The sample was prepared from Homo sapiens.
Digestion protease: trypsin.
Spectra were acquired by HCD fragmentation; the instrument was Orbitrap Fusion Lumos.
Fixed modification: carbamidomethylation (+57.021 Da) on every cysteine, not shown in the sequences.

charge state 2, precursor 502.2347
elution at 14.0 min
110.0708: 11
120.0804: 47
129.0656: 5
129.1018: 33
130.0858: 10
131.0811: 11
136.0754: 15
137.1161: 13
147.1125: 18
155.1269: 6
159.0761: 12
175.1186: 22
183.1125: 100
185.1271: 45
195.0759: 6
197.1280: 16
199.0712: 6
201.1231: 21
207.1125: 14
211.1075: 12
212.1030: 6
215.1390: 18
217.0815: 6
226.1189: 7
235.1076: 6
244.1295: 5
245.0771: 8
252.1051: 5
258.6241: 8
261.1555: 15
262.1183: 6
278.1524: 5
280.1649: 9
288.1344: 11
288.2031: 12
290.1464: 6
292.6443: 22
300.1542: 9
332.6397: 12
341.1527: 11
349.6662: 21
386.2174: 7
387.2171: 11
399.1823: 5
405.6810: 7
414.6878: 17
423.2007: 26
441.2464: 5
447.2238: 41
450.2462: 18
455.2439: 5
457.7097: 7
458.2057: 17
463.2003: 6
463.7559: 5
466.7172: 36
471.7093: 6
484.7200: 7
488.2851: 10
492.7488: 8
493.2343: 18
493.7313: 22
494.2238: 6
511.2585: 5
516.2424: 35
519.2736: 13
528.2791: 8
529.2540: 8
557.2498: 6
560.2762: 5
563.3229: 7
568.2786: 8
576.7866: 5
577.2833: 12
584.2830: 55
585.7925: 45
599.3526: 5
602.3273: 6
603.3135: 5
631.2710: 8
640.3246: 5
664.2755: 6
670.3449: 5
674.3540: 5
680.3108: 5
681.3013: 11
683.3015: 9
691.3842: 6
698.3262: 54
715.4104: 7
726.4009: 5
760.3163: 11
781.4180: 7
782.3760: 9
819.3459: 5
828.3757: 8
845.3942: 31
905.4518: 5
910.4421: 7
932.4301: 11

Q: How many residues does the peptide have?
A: Residue count: 8.

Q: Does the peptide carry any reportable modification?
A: Yes, report a heavy SILAC label on R8.

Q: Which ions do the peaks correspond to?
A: y1 +R[Label:13C(6)15N(4)] at 185.13 | y2 +D at 300.15 | y3 +F at 447.22 | y4 +H at 584.28 | y4(2+) at 292.64 | y5 +N at 698.33 | y5(2+) at 349.67 | y6 +F at 845.39 | y6(2+) at 423.20 | y7 +S at 932.43 | y7(2+) at 466.72 | b2 +AS at 159.08 | b5 +FNH at 557.25 | b7 +FD at 819.35 | y5-18 at 680.31 | y5-17 at 681.30 | y5-17(2+) at 341.15 | y6-17 at 828.38 | y6-17(2+) at 414.69 | y7-18(2+) at 457.71 | y7-17(2+) at 458.21 | b3-18 at 288.13 | a2 at 131.08 | a3 at 278.15 | a5 at 529.25 | p-18(2+) at 493.23 | int. SF-28 at 207.11 | int. SF at 235.11 | int. FN at 262.12 | Imm-H at 110.07 | Imm-F at 120.08 | p-18(2+) isotope at 493.73

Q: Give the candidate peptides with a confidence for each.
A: ASFNHFDR[Label:13C(6)15N(4)]
Confidence: confident, 99%
Next best: none in contention

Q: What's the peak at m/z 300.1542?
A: At m/z 300.1542 the ion is y2, which denotes the last 2 residues (DR), charge 1+.

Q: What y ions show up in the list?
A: y1, y2, y3, y4, y5, y6 and y7.

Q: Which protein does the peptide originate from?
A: Alpha-actinin-1 (ACTN1, P12814), residues 753 to 760 (not unique: other genes encoding it, 2).